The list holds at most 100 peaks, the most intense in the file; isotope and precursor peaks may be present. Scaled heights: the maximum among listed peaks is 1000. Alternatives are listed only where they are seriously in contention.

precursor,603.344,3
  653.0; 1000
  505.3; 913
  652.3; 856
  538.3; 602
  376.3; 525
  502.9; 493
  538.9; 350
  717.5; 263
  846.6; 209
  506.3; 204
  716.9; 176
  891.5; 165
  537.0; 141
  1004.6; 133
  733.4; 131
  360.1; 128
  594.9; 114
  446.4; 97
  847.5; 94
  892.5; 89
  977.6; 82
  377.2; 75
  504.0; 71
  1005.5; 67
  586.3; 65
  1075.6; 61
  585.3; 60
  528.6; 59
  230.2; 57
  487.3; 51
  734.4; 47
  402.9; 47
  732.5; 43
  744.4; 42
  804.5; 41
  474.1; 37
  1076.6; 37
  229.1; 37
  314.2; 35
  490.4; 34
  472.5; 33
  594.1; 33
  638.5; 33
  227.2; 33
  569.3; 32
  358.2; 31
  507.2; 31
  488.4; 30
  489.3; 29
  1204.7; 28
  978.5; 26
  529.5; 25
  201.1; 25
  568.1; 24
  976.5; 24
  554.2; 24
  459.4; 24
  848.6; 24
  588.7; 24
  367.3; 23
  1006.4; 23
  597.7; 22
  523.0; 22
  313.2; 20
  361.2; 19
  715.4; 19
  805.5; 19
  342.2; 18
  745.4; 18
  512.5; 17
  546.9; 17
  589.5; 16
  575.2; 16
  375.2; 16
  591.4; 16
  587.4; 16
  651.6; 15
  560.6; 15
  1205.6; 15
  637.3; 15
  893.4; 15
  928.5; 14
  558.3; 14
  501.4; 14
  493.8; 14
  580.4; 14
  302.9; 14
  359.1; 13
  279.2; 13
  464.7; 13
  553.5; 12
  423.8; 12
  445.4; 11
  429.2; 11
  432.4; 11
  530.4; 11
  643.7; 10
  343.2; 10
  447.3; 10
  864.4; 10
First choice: (tmt)-NLTDAFLAEVEK(tmt)
Probability: 99%
Bonds covered: 7 of 11
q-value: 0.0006
Order taken from the database: N1-A5
Marked peaks: 505.3 y2 | 652.3 b10++ | 538.3 b8++ | 376.3 y1 | 502.9 b7++ | 506.3 y2 iso1 | 716.9 b11++ | 891.5 b6 | 1004.6 b7 | 733.4 y4 | 446.4 b6++ | 892.5 b6 iso1 | 377.2 y1 iso1 | 1005.5 b7 iso1 | 586.3 y3-H2O | 1075.6 b8 | 487.3 y2-H2O | 734.4 y4 iso1 | 402.9 y5++ | 744.4 b5 | 804.5 y5 | 1076.6 b8 iso1 | 1204.7 b9 | 459.4 y6++ | 367.3 y4++ | 805.5 y5 iso1 | 745.4 b5 iso1 | 587.4 y3-H2O iso1 | 1205.6 b9 iso1

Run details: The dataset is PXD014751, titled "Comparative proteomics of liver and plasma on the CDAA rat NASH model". The analysed material came from Rattus norvegicus. Conditions of this sample: strain: Han Wistar (RjHan:WI); time: 12 weeks on diet; diet: CDAA and CSAA animals mixed in one TMT plex. Cleaved with trypsin. The measurements used Orbitrap Fusion Lumos as the mass spectrometer and CID for fragmentation. Fragment m/z values are accurate only to about 0.5.